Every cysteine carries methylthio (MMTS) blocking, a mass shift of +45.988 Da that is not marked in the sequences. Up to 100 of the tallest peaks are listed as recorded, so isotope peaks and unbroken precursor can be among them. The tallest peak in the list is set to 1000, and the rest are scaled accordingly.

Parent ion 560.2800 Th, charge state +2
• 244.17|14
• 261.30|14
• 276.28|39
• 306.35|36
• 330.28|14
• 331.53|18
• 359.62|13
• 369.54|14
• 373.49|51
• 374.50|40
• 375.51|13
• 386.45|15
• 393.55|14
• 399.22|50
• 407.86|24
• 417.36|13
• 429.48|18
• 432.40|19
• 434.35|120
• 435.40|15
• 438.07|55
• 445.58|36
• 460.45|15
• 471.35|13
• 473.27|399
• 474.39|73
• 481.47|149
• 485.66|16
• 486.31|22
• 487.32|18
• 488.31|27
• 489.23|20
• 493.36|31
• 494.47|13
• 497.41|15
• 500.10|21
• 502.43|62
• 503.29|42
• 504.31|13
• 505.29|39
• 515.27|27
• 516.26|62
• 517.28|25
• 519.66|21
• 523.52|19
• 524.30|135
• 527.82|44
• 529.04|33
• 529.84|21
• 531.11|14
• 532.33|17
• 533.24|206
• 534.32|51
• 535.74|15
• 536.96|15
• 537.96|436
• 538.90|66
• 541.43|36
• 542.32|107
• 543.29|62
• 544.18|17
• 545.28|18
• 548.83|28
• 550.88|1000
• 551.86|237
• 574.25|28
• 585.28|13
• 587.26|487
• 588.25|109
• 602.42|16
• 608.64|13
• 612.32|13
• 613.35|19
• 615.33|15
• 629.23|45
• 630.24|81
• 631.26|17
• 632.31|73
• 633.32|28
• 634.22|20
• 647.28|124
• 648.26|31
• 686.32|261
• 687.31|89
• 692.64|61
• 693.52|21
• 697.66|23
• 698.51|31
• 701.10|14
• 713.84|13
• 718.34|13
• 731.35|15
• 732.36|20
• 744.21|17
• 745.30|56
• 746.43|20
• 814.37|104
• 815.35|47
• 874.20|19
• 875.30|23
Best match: TGFQVNPNSR - 99%
Mods: none
Elemental formula: C47H74N16O16
Error: -1.3 ppm
Matched intensity: 56%
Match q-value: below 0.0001
Protein match: Basement membrane-specific heparan sulfate proteoglycan core protein (BEMITA_LOCUS4719, A0A9P0A6Y5)
Position in protein: 827-836
Protein's organism: Bemisia tabaci
Residues whose order the peaks leave open: T1-G2, P7-R10
Fragment ions: 473.27 is y4 | 587.26 is y5 | 686.32 is y6 | 814.37 is y7 | 481.47 is y8++ | 434.35 is b4 | 533.24 is b5 | 647.28 is b6 | 515.27 is b5-H2O | 516.26 is b5-NH3 | 629.23 is b6-H2O | 630.24 is b6-NH3 | 505.29 is a5 | 550.88 is p-H2O++ | 435.40 is b4 iso1 | 474.39 is y4 iso1 | 517.28 is b5-NH3 iso1 | 534.32 is b5 iso1 | 588.25 is y5 iso1 | 631.26 is b6-NH3 iso1 | 648.26 is b6 iso1 | 687.31 is y6 iso1 | 815.35 is y7 iso1

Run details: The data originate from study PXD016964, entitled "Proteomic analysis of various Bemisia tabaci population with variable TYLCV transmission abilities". The biological material was derived from Bemisia tabaci. Sample details: material: whole adult insects; medium: cotton seedlings. The enzyme used for digestion was trypsin. Data acquired on LTQ Orbitrap Velos. Fragment tolerance: 0.5 m/z.